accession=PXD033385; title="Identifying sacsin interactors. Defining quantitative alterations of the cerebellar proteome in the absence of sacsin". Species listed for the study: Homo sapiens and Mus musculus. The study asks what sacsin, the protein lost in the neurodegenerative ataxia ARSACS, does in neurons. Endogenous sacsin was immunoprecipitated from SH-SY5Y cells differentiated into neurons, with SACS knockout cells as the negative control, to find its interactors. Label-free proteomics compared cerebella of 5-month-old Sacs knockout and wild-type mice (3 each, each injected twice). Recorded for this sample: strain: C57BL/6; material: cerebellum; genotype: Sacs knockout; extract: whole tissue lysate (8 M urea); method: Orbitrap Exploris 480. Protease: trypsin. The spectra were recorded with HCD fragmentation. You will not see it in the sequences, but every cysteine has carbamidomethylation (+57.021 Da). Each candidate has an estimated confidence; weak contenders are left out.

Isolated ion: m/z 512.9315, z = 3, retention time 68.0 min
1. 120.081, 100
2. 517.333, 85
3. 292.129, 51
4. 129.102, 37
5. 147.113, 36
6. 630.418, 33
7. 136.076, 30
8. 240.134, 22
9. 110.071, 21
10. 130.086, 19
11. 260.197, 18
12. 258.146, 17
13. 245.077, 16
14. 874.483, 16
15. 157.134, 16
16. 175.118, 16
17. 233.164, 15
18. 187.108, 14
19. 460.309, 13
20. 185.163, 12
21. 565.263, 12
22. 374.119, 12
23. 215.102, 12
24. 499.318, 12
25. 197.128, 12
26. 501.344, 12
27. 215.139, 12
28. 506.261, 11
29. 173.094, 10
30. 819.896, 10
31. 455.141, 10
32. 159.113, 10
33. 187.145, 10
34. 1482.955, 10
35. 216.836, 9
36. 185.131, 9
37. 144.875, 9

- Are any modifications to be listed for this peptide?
  No, there is none to report.

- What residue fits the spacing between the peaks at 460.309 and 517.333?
  A residue mass of 57.021, that of glycine (G), matches the observed gap of 57.024.

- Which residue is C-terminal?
  Lysine (K)

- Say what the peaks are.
  Imm-F 120.081
y1-H2O 129.102
y1-NH3 130.086
y1 147.113
y3++ 187.145
int(LGS-H2O) 240.134
int(ED) 245.077
int(LGS) 258.146
y2 260.197
b3 292.129
int(EED) 374.119
y4 460.309
y5-H2O 499.318
y5 517.333
y6 630.418
y8 874.483

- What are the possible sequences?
    SGFIEEDELGSILK (prob. 99%)

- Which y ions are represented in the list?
  y1, y2, y3, y4, y5, y6 and y8.

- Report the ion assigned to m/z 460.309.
  It is y4 at m/z 460.309: the last 4 residues (SILK), charge 1+.